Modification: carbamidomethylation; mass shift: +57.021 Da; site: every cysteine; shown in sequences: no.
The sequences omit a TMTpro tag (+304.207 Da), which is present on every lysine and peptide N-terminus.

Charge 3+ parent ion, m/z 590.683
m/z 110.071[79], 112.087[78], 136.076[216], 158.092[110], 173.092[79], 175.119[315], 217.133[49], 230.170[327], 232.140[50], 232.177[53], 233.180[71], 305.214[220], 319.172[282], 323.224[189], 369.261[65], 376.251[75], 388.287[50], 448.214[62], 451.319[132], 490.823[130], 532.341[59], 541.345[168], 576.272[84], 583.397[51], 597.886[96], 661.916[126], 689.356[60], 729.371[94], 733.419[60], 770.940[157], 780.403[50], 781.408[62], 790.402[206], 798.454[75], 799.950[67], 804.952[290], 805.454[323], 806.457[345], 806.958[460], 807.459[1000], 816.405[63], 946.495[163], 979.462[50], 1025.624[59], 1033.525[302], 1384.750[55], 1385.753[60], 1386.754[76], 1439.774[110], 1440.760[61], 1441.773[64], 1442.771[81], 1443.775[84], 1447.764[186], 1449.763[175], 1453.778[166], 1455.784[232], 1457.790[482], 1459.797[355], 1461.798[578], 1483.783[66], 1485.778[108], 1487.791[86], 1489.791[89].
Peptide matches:
1. KSGVTIQESGR [confident]
Modified residues: only the fixed ones; Formula: C63[13C]14H134N18[15N]4O24; Calculated mass: 1769.0292 Da; Measured neutral mass: 1769.027 Da; Residues whose order the peaks leave open: G3-V4
Identified fragments:
m/z 110.071[79] ?, 112.087[78] immonium R-NH3, 136.076[216] ?, 158.092[110] y1-NH3, 173.092[79] ?, 175.119[315] y1, 217.133[49] ?, 230.170[327] ?, 232.140[50] y2, 232.177[53] ?, 233.180[71] ?, 305.214[220] tag ion, 319.172[282] y3, 323.224[189] ?, 369.261[65] b1²⁺, 376.251[75] ?, 388.287[50] ?, 448.214[62] y4, 451.319[132] ?, 490.823[130] b4²⁺, 532.341[59] b5-H2O²⁺, 541.345[168] b5²⁺, 576.272[84] y5, 583.397[51] ?, 597.886[96] b6²⁺, 661.916[126] b7²⁺, 689.356[60] y6, 729.371[94] ?, 733.419[60] ?, 770.940[157] ?, 780.403[50] ?, 781.408[62] ?, 790.402[206] y7, 798.454[75] ?, 799.950[67] ?, 804.952[290] ?, 805.454[323] ?, 806.457[345] ?, 806.958[460] ?, 807.459[1000] ?, 816.405[63] ?, 946.495[163] y9, 979.462[50] ?, 1025.624[59] ?, 1033.525[302] y10, 1384.750[55] ?, 1385.753[60] ?, 1386.754[76] ?, 1439.774[110] ?, 1440.760[61] ?, 1441.773[64] ?, 1442.771[81] ?, 1443.775[84] ?, 1447.764[186] ?, 1449.763[175] ?, 1453.778[166] ?, 1455.784[232] ?, 1457.790[482] ?, 1459.797[355] ?, 1461.798[578] ?, 1483.783[66] ?, 1485.778[108] ?, 1487.791[86] ?, 1489.791[89] ?.

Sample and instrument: Sample organism: Homo sapiens. Cleaved with trypsin. Instrument and fragmentation method: Orbitrap Exploris 480, HCD.